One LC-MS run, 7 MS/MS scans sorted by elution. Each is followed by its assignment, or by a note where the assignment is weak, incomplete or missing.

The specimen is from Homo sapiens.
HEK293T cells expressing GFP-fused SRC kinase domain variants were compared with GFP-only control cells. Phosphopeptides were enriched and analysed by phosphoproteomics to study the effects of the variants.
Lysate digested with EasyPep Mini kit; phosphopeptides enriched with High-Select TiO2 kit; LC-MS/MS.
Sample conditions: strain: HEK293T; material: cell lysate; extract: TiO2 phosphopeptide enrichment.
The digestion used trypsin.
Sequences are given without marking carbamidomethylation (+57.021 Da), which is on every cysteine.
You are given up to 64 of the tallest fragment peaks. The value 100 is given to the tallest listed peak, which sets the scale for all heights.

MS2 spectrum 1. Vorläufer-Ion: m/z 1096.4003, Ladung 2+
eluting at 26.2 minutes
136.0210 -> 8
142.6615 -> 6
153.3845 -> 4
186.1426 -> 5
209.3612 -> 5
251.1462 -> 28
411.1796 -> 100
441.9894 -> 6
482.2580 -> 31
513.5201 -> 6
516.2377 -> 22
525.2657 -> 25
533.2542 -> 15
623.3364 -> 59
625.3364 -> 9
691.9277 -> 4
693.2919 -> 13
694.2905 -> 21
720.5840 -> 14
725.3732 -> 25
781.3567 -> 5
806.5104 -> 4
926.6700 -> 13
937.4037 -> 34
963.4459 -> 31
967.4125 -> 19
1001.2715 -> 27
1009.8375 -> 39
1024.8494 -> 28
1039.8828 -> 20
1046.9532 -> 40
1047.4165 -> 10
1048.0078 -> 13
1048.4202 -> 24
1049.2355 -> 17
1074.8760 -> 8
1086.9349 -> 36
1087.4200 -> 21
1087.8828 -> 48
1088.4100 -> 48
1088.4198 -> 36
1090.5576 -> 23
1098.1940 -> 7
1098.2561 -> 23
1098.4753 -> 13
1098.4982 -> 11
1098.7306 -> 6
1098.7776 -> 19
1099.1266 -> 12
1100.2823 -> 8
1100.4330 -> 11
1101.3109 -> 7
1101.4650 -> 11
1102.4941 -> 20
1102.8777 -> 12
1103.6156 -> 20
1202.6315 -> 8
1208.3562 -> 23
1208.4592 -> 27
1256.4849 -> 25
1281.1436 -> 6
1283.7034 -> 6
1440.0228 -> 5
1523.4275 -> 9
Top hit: LHCIVTY(+79.97)CEY(+79.97)CQEEK (prob. 0.95)
Calculated mass: 2190.7863 Da
Mass error: -0.1 ppm
Intensity explained: 29%
Backbone bonds with an ion: 7 of 14
Protein's organism: Homo sapiens
Neutral mass: 2190.786 Da
Residues whose order the peaks leave open: L1-H2, I4-V5, T6-Y7, C8-E9, Q12-K15
Ions assigned:
136.0210 -> 8 <none>
142.6615 -> 6 <none>
153.3845 -> 4 <none>
186.1426 -> 5 <none>
209.3612 -> 5 <none>
251.1462 -> 28 <b2>
411.1796 -> 100 <b3>
441.9894 -> 6 <none>
482.2580 -> 31 <none>
513.5201 -> 6 <none>
516.2377 -> 22 <y4-NH3>
525.2657 -> 25 <none>
533.2542 -> 15 <y4>
623.3364 -> 59 <b5>
625.3364 -> 9 <none>
691.9277 -> 4 <none>
693.2919 -> 13 <y5>
694.2905 -> 21 <none>
720.5840 -> 14 <none>
725.3732 -> 25 <none>
781.3567 -> 5 <none>
806.5104 -> 4 <none>
926.6700 -> 13 <none>
937.4037 -> 34 <none>
963.4459 -> 31 <none>
967.4125 -> 19 <b7>
1001.2715 -> 27 <none>
1009.8375 -> 39 <none>
1024.8494 -> 28 <none>
1039.8828 -> 20 <none>
1046.9532 -> 40 <none>
1047.4165 -> 10 <parent-H3PO4 2+>
1048.0078 -> 13 <none>
1048.4202 -> 24 <none>
1049.2355 -> 17 <none>
1074.8760 -> 8 <none>
1086.9349 -> 36 <none>
1087.4200 -> 21 <none>
1087.8828 -> 48 <parent-NH3 2+>
1088.4100 -> 48 <none>
1088.4198 -> 36 <none>
1090.5576 -> 23 <none>
1098.1940 -> 7 <none>
1098.2561 -> 23 <none>
1098.4753 -> 13 <none>
1098.4982 -> 11 <none>
1098.7306 -> 6 <none>
1098.7776 -> 19 <none>
1099.1266 -> 12 <none>
1100.2823 -> 8 <none>
1100.4330 -> 11 <none>
1101.3109 -> 7 <none>
1101.4650 -> 11 <none>
1102.4941 -> 20 <none>
1102.8777 -> 12 <none>
1103.6156 -> 20 <none>
1202.6315 -> 8 <none>
1208.3562 -> 23 <y8-NH3>
1208.4592 -> 27 <none>
1256.4849 -> 25 <b9>
1281.1436 -> 6 <none>
1283.7034 -> 6 <none>
1440.0228 -> 5 <none>
1523.4275 -> 9 <none>

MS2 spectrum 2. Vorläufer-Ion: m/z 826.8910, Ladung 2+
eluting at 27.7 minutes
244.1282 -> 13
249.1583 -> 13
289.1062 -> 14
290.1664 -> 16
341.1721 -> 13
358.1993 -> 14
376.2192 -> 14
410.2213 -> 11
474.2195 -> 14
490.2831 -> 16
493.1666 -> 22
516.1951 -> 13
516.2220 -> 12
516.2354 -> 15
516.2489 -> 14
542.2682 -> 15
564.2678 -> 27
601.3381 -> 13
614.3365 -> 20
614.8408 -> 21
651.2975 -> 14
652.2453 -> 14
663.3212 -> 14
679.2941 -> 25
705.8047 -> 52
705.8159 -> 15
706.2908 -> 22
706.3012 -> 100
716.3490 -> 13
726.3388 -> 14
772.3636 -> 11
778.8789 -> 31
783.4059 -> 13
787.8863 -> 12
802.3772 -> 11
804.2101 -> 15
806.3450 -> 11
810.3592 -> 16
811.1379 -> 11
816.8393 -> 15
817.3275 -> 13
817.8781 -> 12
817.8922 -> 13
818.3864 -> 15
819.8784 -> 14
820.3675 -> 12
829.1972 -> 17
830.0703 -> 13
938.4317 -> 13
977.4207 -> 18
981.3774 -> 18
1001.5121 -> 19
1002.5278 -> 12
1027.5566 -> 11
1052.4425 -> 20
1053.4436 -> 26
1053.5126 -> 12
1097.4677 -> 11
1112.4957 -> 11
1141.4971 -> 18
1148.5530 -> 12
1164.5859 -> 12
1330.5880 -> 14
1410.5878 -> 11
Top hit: HGLTY(+79.97)ATIDGSVNPK (prob. 0.45); alternatively HGLT(+79.97)YATIDGSVNPK (prob. 0.15)
Too few site-determining ions to place the modification firmly.
Neutral mass: 1651.767 Da
Ions assigned (first sequence):
244.1282 -> 13 <none>
249.1583 -> 13 <none>
289.1062 -> 14 <none>
290.1664 -> 16 <b3-H2O>
341.1721 -> 13 <none>
358.1993 -> 14 <y3>
376.2192 -> 14 <none>
410.2213 -> 11 <none>
474.2195 -> 14 <none>
490.2831 -> 16 <none>
493.1666 -> 22 <none>
516.1951 -> 13 <none>
516.2220 -> 12 <none>
516.2354 -> 15 <none>
516.2489 -> 14 <none>
542.2682 -> 15 <none>
564.2678 -> 27 <none>
601.3381 -> 13 <y6>
614.3365 -> 20 <none>
614.8408 -> 21 <none>
651.2975 -> 14 <none>
652.2453 -> 14 <b5>
663.3212 -> 14 <none>
679.2941 -> 25 <none>
705.8047 -> 52 <none>
705.8159 -> 15 <none>
706.2908 -> 22 <none>
706.3012 -> 100 <none>
716.3490 -> 13 <y7>
726.3388 -> 14 <none>
772.3636 -> 11 <none>
778.8789 -> 31 <none>
783.4059 -> 13 <none>
787.8863 -> 12 <none>
802.3772 -> 11 <none>
804.2101 -> 15 <none>
806.3450 -> 11 <none>
810.3592 -> 16 <none>
811.1379 -> 11 <none>
816.8393 -> 15 <none>
817.3275 -> 13 <none>
817.8781 -> 12 <parent-H2O 2+>
817.8922 -> 13 <none>
818.3864 -> 15 <parent-NH3 2+>
819.8784 -> 14 <none>
820.3675 -> 12 <none>
829.1972 -> 17 <none>
830.0703 -> 13 <none>
938.4317 -> 13 <none>
977.4207 -> 18 <none>
981.3774 -> 18 <none>
1001.5121 -> 19 <y10>
1002.5278 -> 12 <none>
1027.5566 -> 11 <none>
1052.4425 -> 20 <b9>
1053.4436 -> 26 <none>
1053.5126 -> 12 <none>
1097.4677 -> 11 <none>
1112.4957 -> 11 <none>
1141.4971 -> 18 <none>
1148.5530 -> 12 <none>
1164.5859 -> 12 <none>
1330.5880 -> 14 <none>
1410.5878 -> 11 <none>

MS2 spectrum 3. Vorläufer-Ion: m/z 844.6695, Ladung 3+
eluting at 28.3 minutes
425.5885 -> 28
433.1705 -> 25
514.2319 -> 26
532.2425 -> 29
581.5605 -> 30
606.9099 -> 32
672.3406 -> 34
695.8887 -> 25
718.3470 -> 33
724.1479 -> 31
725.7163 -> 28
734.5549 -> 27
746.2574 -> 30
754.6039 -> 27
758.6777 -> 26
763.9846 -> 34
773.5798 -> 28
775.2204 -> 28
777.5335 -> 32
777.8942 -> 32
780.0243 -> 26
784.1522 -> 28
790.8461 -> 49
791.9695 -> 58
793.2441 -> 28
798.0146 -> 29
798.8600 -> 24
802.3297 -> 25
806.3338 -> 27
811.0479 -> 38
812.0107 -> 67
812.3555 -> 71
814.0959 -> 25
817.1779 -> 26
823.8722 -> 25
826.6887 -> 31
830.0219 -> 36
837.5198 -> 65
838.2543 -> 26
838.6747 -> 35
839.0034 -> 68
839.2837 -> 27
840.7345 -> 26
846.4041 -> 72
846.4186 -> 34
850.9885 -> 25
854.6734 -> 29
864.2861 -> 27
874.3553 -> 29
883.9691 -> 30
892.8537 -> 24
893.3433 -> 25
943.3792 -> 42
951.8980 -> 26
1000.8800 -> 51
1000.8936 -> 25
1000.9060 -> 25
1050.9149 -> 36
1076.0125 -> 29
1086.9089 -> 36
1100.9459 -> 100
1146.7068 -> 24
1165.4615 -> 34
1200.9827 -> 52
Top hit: MAETVDTSEMVNGATEQRTS(+79.97)S(+79.97)K (prob. 0.25); alternatively MAETVDTSEMVNGAT(+79.97)EQRTS(+79.97)SK (prob. 0.15); alternatively MAETVDTSEMVNGAT(+79.97)EQRTSS(+79.97)K (prob. 0.15); alternatively MAETVDTSEMVNGATEQRT(+79.97)S(+79.97)SK (prob. 0.10)
Too few site-determining ions to place the modification firmly.
Neutral mass: 2530.987 Da
Ions assigned (first sequence):
425.5885 -> 28 <none>
433.1705 -> 25 <b4>
514.2319 -> 26 <b5-H2O>
532.2425 -> 29 <b5>
581.5605 -> 30 <none>
606.9099 -> 32 <none>
672.3406 -> 34 <none>
695.8887 -> 25 <none>
718.3470 -> 33 <none>
724.1479 -> 31 <none>
725.7163 -> 28 <none>
734.5549 -> 27 <none>
746.2574 -> 30 <none>
754.6039 -> 27 <none>
758.6777 -> 26 <none>
763.9846 -> 34 <none>
773.5798 -> 28 <none>
775.2204 -> 28 <none>
777.5335 -> 32 <none>
777.8942 -> 32 <none>
780.0243 -> 26 <none>
784.1522 -> 28 <none>
790.8461 -> 49 <none>
791.9695 -> 58 <none>
793.2441 -> 28 <none>
798.0146 -> 29 <none>
798.8600 -> 24 <none>
802.3297 -> 25 <none>
806.3338 -> 27 <none>
811.0479 -> 38 <none>
812.0107 -> 67 <parent-H3PO4 3+>
812.3555 -> 71 <none>
814.0959 -> 25 <none>
817.1779 -> 26 <none>
823.8722 -> 25 <none>
826.6887 -> 31 <none>
830.0219 -> 36 <none>
837.5198 -> 65 <none>
838.2543 -> 26 <none>
838.6747 -> 35 <parent-H2O 3+>
839.0034 -> 68 <parent-NH3 3+>
839.2837 -> 27 <none>
840.7345 -> 26 <none>
846.4041 -> 72 <none>
846.4186 -> 34 <none>
850.9885 -> 25 <none>
854.6734 -> 29 <none>
864.2861 -> 27 <none>
874.3553 -> 29 <none>
883.9691 -> 30 <none>
892.8537 -> 24 <y15 2+>
893.3433 -> 25 <none>
943.3792 -> 42 <y16 2+>
951.8980 -> 26 <y17-H3PO4 2+>
1000.8800 -> 51 <none>
1000.8936 -> 25 <y17 2+>
1000.9060 -> 25 <none>
1050.9149 -> 36 <none>
1076.0125 -> 29 <none>
1086.9089 -> 36 <none>
1100.9459 -> 100 <y19 2+>
1146.7068 -> 24 <none>
1165.4615 -> 34 <y20 2+>
1200.9827 -> 52 <y21 2+>

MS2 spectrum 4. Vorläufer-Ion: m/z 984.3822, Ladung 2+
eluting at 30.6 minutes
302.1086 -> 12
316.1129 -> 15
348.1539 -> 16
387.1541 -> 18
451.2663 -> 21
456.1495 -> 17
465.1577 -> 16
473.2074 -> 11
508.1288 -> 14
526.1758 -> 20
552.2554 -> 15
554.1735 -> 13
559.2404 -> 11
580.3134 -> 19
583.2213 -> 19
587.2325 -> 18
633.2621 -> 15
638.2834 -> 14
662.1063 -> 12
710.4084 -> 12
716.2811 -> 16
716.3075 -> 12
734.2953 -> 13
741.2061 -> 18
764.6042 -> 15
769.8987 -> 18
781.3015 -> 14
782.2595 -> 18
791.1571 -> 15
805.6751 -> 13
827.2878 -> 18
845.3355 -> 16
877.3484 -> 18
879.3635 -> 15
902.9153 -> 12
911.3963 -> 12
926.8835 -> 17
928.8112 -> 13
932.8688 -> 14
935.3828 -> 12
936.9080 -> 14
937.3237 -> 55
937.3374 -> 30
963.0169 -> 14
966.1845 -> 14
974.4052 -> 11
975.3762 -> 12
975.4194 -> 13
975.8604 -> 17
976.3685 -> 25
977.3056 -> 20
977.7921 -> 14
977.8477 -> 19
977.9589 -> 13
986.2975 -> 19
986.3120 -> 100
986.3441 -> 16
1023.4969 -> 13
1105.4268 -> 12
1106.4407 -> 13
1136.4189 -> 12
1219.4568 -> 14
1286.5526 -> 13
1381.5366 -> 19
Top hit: AADEEAFEDNS(+79.97)EEYIR (prob. 0.85)
Calculated mass: 1966.7470 Da
Mass error: +1.5 ppm
Intensity explained: 21%
Backbone bonds with an ion: 6 of 15
Protein's organism: Homo sapiens
Neutral mass: 1966.750 Da
Residues whose order the peaks leave open: A1-E4, E5-A6, D9-E12, Y14-R16
Ions assigned:
302.1086 -> 12 <none>
316.1129 -> 15 <none>
348.1539 -> 16 <none>
387.1541 -> 18 <b4>
451.2663 -> 21 <y3>
456.1495 -> 17 <none>
465.1577 -> 16 <none>
473.2074 -> 11 <none>
508.1288 -> 14 <none>
526.1758 -> 20 <none>
552.2554 -> 15 <none>
554.1735 -> 13 <none>
559.2404 -> 11 <a6>
580.3134 -> 19 <y4>
583.2213 -> 19 <none>
587.2325 -> 18 <b6>
633.2621 -> 15 <none>
638.2834 -> 14 <none>
662.1063 -> 12 <none>
710.4084 -> 12 <none>
716.2811 -> 16 <b7-H2O>
716.3075 -> 12 <none>
734.2953 -> 13 <b7>
741.2061 -> 18 <none>
764.6042 -> 15 <none>
769.8987 -> 18 <none>
781.3015 -> 14 <none>
782.2595 -> 18 <none>
791.1571 -> 15 <none>
805.6751 -> 13 <none>
827.2878 -> 18 <none>
845.3355 -> 16 <b8-H2O>
877.3484 -> 18 <none>
879.3635 -> 15 <none>
902.9153 -> 12 <none>
911.3963 -> 12 <none>
926.8835 -> 17 <none>
928.8112 -> 13 <none>
932.8688 -> 14 <none>
935.3828 -> 12 <parent-H3PO4 2+>
936.9080 -> 14 <none>
937.3237 -> 55 <none>
937.3374 -> 30 <none>
963.0169 -> 14 <none>
966.1845 -> 14 <none>
974.4052 -> 11 <none>
975.3762 -> 12 <parent-H2O 2+>
975.4194 -> 13 <none>
975.8604 -> 17 <parent-NH3 2+>
976.3685 -> 25 <parent-NH3 2+ isotope>
977.3056 -> 20 <none>
977.7921 -> 14 <none>
977.8477 -> 19 <none>
977.9589 -> 13 <none>
986.2975 -> 19 <none>
986.3120 -> 100 <none>
986.3441 -> 16 <none>
1023.4969 -> 13 <none>
1105.4268 -> 12 <y8>
1106.4407 -> 13 <none>
1136.4189 -> 12 <none>
1219.4568 -> 14 <none>
1286.5526 -> 13 <none>
1381.5366 -> 19 <y10>

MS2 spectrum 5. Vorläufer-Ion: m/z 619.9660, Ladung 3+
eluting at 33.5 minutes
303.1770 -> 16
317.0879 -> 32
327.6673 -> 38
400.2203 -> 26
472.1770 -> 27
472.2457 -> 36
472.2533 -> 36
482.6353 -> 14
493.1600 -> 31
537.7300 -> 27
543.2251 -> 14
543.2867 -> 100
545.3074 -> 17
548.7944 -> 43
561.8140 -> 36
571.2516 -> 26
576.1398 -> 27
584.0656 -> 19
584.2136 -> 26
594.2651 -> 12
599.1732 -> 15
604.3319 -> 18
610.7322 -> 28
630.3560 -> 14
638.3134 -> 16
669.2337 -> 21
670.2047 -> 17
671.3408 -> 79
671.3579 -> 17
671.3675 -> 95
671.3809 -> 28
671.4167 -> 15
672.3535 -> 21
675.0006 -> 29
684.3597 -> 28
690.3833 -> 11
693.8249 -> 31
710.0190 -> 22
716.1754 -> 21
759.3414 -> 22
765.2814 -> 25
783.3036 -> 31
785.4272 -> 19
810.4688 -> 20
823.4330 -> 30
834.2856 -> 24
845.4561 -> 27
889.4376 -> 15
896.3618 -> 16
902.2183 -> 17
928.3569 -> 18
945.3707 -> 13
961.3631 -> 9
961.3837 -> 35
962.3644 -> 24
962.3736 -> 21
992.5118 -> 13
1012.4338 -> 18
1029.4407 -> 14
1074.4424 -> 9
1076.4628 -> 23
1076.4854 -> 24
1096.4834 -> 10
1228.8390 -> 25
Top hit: YKPY(+79.97)EEALLQAEAPR (prob. 0.85); alternatively Y(+79.97)KPYEEALLQAEAPR (prob. 0.05)
Too few site-determining ions to place the modification firmly.
Calculated mass: 1856.8710 Da
Mass error: +2.8 ppm
Intensity explained: 24%
Backbone bonds with an ion: 5 of 14
Protein's organism: Homo sapiens
Neutral mass: 1856.876 Da
Residues whose order the peaks leave open: Y1-A7, E12-R15
Ions assigned (first sequence):
303.1770 -> 16 <none>
317.0879 -> 32 <none>
327.6673 -> 38 <y6-NH3 2+>
400.2203 -> 26 <none>
472.1770 -> 27 <b7-H2O 2+>
472.2457 -> 36 <none>
472.2533 -> 36 <y4>
482.6353 -> 14 <none>
493.1600 -> 31 <none>
537.7300 -> 27 <b8 2+>
543.2251 -> 14 <none>
543.2867 -> 100 <y5>
545.3074 -> 17 <none>
548.7944 -> 43 <none>
561.8140 -> 36 <none>
571.2516 -> 26 <none>
576.1398 -> 27 <none>
584.0656 -> 19 <none>
584.2136 -> 26 <none>
594.2651 -> 12 <b9 2+>
599.1732 -> 15 <int PY(+79.97)EE>
604.3319 -> 18 <none>
610.7322 -> 28 <none>
630.3560 -> 14 <none>
638.3134 -> 16 <none>
669.2337 -> 21 <none>
670.2047 -> 17 <int PY(+79.97)EEA>
671.3408 -> 79 <y6>
671.3579 -> 17 <none>
671.3675 -> 95 <none>
671.3809 -> 28 <none>
671.4167 -> 15 <none>
672.3535 -> 21 <none>
675.0006 -> 29 <none>
684.3597 -> 28 <none>
690.3833 -> 11 <none>
693.8249 -> 31 <b11 2+>
710.0190 -> 22 <none>
716.1754 -> 21 <none>
759.3414 -> 22 <none>
765.2814 -> 25 <none>
783.3036 -> 31 <none>
785.4272 -> 19 <none>
810.4688 -> 20 <none>
823.4330 -> 30 <none>
834.2856 -> 24 <none>
845.4561 -> 27 <none>
889.4376 -> 15 <none>
896.3618 -> 16 <none>
902.2183 -> 17 <none>
928.3569 -> 18 <none>
945.3707 -> 13 <none>
961.3631 -> 9 <b7>
961.3837 -> 35 <none>
962.3644 -> 24 <none>
962.3736 -> 21 <none>
992.5118 -> 13 <none>
1012.4338 -> 18 <none>
1029.4407 -> 14 <none>
1074.4424 -> 9 <b8>
1076.4628 -> 23 <none>
1076.4854 -> 24 <none>
1096.4834 -> 10 <none>
1228.8390 -> 25 <none>

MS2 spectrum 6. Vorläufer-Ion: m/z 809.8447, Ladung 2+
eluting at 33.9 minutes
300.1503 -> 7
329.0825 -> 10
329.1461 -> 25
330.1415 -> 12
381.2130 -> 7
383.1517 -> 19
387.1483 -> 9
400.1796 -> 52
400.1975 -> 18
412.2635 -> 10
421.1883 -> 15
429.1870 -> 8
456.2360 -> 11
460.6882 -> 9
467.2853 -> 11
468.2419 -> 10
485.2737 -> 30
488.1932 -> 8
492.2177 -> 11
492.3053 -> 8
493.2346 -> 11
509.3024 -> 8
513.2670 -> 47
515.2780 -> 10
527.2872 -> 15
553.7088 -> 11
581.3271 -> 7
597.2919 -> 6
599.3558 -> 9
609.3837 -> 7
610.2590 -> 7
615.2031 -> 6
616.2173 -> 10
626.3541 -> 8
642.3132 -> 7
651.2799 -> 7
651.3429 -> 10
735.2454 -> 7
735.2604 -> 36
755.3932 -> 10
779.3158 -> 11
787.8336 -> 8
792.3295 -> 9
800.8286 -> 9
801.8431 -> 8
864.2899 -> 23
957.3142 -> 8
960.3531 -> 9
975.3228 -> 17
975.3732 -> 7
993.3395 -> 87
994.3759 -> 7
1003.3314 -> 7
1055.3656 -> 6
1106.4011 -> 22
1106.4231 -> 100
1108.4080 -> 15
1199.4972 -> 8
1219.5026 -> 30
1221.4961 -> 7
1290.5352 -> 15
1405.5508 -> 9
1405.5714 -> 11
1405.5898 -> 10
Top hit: NVDAILEEY(+79.97)ANCK (prob. 0.99)
Calculated mass: 1617.6746 Da
Mass error: +0.2 ppm
Intensity explained: 59%
Backbone bonds with an ion: 9 of 12
Protein's organism: Homo sapiens
Neutral mass: 1617.675 Da
Residues whose order the peaks leave open: N1-V2, N11-K13
Ions assigned:
300.1503 -> 7 <none>
329.0825 -> 10 <none>
329.1461 -> 25 <b3>
330.1415 -> 12 <none>
381.2130 -> 7 <none>
383.1517 -> 19 <b4-NH3>
387.1483 -> 9 <none>
400.1796 -> 52 <b4>
400.1975 -> 18 <none>
412.2635 -> 10 <none>
421.1883 -> 15 <y3>
429.1870 -> 8 <none>
456.2360 -> 11 <none>
460.6882 -> 9 <none>
467.2853 -> 11 <none>
468.2419 -> 10 <none>
485.2737 -> 30 <a5>
488.1932 -> 8 <none>
492.2177 -> 11 <y4>
492.3053 -> 8 <none>
493.2346 -> 11 <none>
509.3024 -> 8 <none>
513.2670 -> 47 <b5>
515.2780 -> 10 <none>
527.2872 -> 15 <none>
553.7088 -> 11 <y8 2+>
581.3271 -> 7 <none>
597.2919 -> 6 <none>
599.3558 -> 9 <none>
609.3837 -> 7 <none>
610.2590 -> 7 <y9 2+>
615.2031 -> 6 <int LEEY(+79.97)>
616.2173 -> 10 <none>
626.3541 -> 8 <b6>
642.3132 -> 7 <none>
651.2799 -> 7 <none>
651.3429 -> 10 <none>
735.2454 -> 7 <none>
735.2604 -> 36 <y5>
755.3932 -> 10 <b7>
779.3158 -> 11 <none>
787.8336 -> 8 <none>
792.3295 -> 9 <none>
800.8286 -> 9 <parent-H2O 2+>
801.8431 -> 8 <none>
864.2899 -> 23 <y6>
957.3142 -> 8 <none>
960.3531 -> 9 <none>
975.3228 -> 17 <y7-H2O>
975.3732 -> 7 <none>
993.3395 -> 87 <y7>
994.3759 -> 7 <none>
1003.3314 -> 7 <none>
1055.3656 -> 6 <none>
1106.4011 -> 22 <none>
1106.4231 -> 100 <y8>
1108.4080 -> 15 <none>
1199.4972 -> 8 <none>
1219.5026 -> 30 <y9>
1221.4961 -> 7 <none>
1290.5352 -> 15 <y10>
1405.5508 -> 9 <none>
1405.5714 -> 11 <y11>
1405.5898 -> 10 <none>

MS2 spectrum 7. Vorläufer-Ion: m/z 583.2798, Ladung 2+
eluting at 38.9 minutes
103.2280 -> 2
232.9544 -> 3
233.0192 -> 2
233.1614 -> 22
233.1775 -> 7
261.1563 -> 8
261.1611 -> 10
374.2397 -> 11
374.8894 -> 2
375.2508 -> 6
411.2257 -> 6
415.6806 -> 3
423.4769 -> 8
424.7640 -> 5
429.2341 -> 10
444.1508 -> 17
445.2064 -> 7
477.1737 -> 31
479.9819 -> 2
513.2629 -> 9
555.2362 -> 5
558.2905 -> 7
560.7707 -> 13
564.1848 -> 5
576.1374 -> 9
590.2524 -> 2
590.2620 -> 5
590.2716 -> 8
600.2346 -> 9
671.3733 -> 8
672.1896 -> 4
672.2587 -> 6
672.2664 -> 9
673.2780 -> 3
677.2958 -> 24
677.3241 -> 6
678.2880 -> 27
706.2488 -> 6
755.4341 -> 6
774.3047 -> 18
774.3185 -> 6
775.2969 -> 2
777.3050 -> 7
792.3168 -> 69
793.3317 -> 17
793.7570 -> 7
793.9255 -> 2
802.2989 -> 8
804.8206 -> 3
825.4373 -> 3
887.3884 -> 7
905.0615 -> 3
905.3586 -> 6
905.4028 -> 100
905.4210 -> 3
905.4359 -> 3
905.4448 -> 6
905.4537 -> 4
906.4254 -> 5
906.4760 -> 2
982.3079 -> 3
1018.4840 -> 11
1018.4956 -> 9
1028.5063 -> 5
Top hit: FLIDSIY(+79.97)SK (prob. 0.99)
Calculated mass: 1164.5468 Da
Mass error: -1.5 ppm
Intensity explained: 55%
Backbone bonds with an ion: 6 of 8
Protein's organism: Homo sapiens
Neutral mass: 1164.545 Da
Residues whose order the peaks leave open: Y7-K9
Ions assigned:
103.2280 -> 2 <none>
232.9544 -> 3 <none>
233.0192 -> 2 <none>
233.1614 -> 22 <a2>
233.1775 -> 7 <none>
261.1563 -> 8 <none>
261.1611 -> 10 <b2>
374.2397 -> 11 <b3>
374.8894 -> 2 <none>
375.2508 -> 6 <none>
411.2257 -> 6 <none>
415.6806 -> 3 <none>
423.4769 -> 8 <none>
424.7640 -> 5 <none>
429.2341 -> 10 <int LIDS>
444.1508 -> 17 <int SIY(+79.97)>
445.2064 -> 7 <none>
477.1737 -> 31 <y3>
479.9819 -> 2 <none>
513.2629 -> 9 <none>
555.2362 -> 5 <none>
558.2905 -> 7 <b5-H2O>
560.7707 -> 13 <none>
564.1848 -> 5 <none>
576.1374 -> 9 <none>
590.2524 -> 2 <none>
590.2620 -> 5 <y4>
590.2716 -> 8 <none>
600.2346 -> 9 <none>
671.3733 -> 8 <b6-H2O>
672.1896 -> 4 <none>
672.2587 -> 6 <none>
672.2664 -> 9 <none>
673.2780 -> 3 <none>
677.2958 -> 24 <y5>
677.3241 -> 6 <none>
678.2880 -> 27 <none>
706.2488 -> 6 <none>
755.4341 -> 6 <none>
774.3047 -> 18 <y6-H2O>
774.3185 -> 6 <none>
775.2969 -> 2 <y6-NH3>
777.3050 -> 7 <none>
792.3168 -> 69 <y6>
793.3317 -> 17 <none>
793.7570 -> 7 <none>
793.9255 -> 2 <none>
802.2989 -> 8 <none>
804.8206 -> 3 <none>
825.4373 -> 3 <none>
887.3884 -> 7 <y7-H2O>
905.0615 -> 3 <none>
905.3586 -> 6 <none>
905.4028 -> 100 <y7>
905.4210 -> 3 <none>
905.4359 -> 3 <none>
905.4448 -> 6 <none>
905.4537 -> 4 <none>
906.4254 -> 5 <none>
906.4760 -> 2 <none>
982.3079 -> 3 <none>
1018.4840 -> 11 <y8>
1018.4956 -> 9 <none>
1028.5063 -> 5 <none>